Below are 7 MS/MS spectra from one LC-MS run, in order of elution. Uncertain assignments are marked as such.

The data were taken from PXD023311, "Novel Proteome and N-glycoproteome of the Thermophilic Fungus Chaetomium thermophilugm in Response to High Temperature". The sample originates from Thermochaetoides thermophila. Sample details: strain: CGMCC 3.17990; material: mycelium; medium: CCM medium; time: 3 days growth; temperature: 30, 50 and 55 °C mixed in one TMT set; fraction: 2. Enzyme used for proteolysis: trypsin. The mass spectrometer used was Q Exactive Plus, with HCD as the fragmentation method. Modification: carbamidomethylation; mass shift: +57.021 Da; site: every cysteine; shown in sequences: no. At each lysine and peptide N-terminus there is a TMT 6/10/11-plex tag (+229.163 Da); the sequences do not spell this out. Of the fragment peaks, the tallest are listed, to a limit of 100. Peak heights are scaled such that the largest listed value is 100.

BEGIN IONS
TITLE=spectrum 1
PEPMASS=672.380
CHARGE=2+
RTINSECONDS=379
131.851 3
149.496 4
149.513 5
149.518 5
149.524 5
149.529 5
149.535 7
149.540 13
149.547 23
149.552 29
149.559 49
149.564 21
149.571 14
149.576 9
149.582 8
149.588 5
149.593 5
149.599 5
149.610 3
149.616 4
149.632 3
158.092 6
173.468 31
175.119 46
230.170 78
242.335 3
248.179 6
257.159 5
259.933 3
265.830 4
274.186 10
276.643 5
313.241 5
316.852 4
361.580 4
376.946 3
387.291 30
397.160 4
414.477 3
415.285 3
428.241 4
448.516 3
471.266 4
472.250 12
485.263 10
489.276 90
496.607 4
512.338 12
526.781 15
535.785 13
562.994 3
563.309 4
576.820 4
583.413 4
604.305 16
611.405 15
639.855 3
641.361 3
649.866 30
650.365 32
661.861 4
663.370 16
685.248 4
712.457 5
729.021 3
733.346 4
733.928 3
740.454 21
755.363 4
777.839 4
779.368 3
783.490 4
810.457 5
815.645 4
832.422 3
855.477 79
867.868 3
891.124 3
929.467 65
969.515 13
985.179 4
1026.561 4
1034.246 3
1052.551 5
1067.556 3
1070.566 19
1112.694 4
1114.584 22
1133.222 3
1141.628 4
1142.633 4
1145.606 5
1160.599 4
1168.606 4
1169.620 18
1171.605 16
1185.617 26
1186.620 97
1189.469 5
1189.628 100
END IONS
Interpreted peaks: -
Matches: none found

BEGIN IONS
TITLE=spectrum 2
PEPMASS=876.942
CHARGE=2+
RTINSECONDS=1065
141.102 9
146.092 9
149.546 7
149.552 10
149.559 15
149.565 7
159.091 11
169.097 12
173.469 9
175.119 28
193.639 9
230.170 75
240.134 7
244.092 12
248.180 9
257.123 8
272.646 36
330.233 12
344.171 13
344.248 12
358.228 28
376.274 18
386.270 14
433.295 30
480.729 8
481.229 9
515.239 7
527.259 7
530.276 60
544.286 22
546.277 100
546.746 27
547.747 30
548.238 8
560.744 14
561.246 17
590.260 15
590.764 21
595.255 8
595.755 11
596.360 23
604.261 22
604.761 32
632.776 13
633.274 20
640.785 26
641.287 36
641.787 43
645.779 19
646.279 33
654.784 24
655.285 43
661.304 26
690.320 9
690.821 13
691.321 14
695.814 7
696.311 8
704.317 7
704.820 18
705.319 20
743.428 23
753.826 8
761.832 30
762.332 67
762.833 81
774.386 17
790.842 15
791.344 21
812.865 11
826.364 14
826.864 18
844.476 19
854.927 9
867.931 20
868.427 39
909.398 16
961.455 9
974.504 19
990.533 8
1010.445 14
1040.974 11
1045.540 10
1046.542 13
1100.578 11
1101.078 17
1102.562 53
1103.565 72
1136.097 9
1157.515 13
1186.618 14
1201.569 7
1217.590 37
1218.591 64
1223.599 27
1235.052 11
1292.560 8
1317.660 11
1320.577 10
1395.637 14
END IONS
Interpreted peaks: -
Matches: unknown

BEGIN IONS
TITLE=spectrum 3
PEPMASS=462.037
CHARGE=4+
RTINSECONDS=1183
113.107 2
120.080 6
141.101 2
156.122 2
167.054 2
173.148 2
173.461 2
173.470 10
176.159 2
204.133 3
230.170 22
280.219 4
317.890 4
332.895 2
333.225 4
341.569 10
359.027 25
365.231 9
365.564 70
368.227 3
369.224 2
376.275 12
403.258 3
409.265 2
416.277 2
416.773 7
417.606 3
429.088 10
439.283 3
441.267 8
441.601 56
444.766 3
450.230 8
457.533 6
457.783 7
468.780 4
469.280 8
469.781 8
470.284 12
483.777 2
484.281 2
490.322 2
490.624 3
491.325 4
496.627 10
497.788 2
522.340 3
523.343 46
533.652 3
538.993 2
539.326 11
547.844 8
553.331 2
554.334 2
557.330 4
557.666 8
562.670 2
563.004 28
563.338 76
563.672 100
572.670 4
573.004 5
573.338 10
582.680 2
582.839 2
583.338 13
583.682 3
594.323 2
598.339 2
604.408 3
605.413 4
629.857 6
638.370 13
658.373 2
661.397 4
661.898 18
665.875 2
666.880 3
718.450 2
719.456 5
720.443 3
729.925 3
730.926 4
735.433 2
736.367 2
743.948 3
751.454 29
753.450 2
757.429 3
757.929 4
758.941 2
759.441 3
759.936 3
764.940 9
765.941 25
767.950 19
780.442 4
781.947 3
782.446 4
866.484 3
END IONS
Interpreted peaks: -
Matches: unknown

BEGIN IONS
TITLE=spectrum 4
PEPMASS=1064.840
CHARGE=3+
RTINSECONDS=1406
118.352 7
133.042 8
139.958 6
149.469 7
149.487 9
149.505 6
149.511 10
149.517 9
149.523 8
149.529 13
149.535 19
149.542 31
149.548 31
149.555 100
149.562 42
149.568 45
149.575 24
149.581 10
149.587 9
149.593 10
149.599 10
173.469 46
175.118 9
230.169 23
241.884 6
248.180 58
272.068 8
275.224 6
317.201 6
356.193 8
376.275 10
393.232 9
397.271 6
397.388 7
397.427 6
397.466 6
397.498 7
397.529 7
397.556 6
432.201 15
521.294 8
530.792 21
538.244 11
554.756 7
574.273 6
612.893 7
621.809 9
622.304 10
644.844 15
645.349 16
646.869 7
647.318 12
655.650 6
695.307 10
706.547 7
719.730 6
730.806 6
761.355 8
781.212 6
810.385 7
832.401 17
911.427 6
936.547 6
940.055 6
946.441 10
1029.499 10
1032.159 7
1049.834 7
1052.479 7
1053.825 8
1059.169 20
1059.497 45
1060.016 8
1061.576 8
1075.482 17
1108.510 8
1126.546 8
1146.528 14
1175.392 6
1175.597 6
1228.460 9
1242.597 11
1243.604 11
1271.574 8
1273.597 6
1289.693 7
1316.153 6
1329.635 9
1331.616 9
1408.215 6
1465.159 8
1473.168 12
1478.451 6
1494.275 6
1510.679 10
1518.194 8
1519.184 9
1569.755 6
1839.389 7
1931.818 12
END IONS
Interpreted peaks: -
Matches: unknown

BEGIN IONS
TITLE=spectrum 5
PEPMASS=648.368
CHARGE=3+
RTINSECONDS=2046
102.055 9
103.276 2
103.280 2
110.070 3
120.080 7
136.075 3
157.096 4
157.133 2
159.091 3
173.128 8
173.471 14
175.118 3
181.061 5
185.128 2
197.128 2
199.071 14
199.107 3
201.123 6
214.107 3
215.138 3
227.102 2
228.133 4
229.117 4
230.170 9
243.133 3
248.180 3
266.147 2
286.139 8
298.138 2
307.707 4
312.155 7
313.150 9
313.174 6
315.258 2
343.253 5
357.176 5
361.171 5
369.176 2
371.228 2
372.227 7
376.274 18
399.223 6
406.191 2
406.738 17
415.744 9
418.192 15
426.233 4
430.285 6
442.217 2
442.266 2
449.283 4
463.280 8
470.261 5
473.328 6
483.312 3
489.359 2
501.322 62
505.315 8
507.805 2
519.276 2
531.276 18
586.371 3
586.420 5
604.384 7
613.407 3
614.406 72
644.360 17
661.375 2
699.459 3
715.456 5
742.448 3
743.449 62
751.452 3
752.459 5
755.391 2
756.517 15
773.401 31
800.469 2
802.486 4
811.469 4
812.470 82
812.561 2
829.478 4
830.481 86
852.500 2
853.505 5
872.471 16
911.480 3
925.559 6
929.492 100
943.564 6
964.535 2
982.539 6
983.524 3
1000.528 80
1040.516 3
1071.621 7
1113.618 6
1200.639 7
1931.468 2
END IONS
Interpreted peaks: -
Matches: not identified

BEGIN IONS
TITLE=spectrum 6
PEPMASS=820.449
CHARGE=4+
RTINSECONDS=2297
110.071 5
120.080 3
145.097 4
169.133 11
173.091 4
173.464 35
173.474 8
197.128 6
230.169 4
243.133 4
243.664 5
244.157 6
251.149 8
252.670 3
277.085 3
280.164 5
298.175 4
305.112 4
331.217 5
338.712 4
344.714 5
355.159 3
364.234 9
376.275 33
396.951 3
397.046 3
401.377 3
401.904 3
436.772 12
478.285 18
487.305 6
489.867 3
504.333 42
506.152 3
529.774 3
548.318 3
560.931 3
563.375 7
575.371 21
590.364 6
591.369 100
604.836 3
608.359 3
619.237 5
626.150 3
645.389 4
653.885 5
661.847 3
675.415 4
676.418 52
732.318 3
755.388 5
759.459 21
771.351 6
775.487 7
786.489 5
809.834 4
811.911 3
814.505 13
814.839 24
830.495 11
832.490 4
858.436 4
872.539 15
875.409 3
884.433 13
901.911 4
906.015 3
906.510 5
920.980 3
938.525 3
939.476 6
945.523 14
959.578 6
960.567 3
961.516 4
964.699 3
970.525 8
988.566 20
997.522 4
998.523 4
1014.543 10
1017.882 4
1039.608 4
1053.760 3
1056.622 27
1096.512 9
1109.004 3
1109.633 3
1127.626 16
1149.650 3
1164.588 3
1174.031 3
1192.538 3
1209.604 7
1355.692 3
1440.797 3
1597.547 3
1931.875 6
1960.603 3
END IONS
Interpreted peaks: -
Matches: not identified

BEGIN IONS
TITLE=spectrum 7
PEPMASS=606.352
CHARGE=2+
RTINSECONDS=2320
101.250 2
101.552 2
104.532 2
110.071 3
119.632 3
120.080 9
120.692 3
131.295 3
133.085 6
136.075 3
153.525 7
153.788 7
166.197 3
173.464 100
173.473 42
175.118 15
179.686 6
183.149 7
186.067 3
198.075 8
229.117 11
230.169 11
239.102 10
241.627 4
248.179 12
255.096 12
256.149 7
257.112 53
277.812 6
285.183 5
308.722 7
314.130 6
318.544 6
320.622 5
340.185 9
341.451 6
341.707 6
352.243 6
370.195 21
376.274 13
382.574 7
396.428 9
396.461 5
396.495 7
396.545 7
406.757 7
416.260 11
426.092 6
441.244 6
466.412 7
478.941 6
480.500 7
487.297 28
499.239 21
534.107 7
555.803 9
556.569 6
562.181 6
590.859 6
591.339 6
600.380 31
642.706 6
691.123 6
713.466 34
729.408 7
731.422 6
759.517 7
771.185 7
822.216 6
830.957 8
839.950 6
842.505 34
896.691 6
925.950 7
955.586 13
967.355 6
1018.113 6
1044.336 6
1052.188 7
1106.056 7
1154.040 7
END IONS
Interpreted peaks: -
Matches: no peptide assigned